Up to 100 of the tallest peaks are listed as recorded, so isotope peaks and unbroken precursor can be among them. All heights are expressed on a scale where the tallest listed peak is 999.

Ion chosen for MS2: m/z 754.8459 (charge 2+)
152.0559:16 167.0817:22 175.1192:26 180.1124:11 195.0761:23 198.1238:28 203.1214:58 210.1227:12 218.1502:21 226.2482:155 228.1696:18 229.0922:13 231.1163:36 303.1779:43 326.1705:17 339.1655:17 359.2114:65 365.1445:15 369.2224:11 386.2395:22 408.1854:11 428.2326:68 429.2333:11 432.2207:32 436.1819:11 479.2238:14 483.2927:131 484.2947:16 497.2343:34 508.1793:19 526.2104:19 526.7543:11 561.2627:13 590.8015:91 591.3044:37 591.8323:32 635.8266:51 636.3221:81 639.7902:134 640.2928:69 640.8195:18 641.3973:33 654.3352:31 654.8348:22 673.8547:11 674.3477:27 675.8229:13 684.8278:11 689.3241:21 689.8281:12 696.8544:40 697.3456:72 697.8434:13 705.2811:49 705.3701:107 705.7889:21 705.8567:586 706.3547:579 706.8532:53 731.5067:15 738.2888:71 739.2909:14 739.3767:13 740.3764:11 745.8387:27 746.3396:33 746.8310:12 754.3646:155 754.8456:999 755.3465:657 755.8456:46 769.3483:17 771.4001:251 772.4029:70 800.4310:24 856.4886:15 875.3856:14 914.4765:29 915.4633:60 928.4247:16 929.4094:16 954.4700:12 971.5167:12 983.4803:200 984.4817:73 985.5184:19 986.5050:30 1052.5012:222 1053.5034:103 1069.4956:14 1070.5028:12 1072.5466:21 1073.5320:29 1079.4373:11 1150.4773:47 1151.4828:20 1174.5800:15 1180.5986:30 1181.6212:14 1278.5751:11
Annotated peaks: 175.12 y1 +R, 303.18 y2 +Q, 432.22 y3 +E, 561.26 y4 +E, 674.35 y5 +L, 771.40 y6 +P, 983.48 y8 +PD, 1150.48 y9 +S[Phospho], 1278.58 y10 +K, 639.79 y10²⁺, 689.32 y11²⁺ +V, 231.12 b2 +MV, 359.21 b3 +K, 526.21 b4 +S[Phospho], 738.29 b6 +PD, 1052.50 y9-H3PO4, 526.75 y9-H3PO4²⁺, 1180.60 y10-H3PO4, 590.80 y10-H3PO4²⁺, 428.23 b4-H3PO4, 203.12 a2, 705.86 parent-H3PO4²⁺, 745.84 parent-H2O²⁺, 754.85 parent²⁺, 228.17 internal VK, 326.17 internal DPL, 508.18 internal KS[Phospho]PD, 429.23 b4-H3PO4 isotope, 591.30 y10-H3PO4²⁺ isotope, 640.29 y10²⁺ isotope, 689.83 y11²⁺ isotope, 706.35 parent-H3PO4²⁺ isotope, 706.85 parent-H3PO4²⁺ 2nd isotope, 739.29 b6 isotope, 746.34 parent-H2O²⁺ isotope, 755.35 parent²⁺ isotope, 755.85 parent²⁺ 2nd isotope, 772.40 y6 isotope, 984.48 y8 isotope, 1053.50 y9-H3PO4 isotope, 1151.48 y9 isotope
Proposed peptide: MVKS[Phospho]PDPLEEQR (prob. 99%)
Modifications: phosphorylation on S4
Error: +2.0 ppm
Explained intensity: 74%
Cleavages seen: 10 of 11
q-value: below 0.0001
Observed mass: 1507.677 Da
Residues the ladder does not order: P5-D6

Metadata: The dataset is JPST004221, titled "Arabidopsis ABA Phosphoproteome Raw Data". The material is from Arabidopsis thaliana. The sample: strain: Col-0; genotype: wild type; material: root; treatment: abscisic acid (ABA); dose: 50 µM; time: 0 min; extract: phosphopeptide enrichment (HAMMOC). Digestion of the proteins employed trypsin. Fragment spectra were generated by HCD and measured on Q Exactive.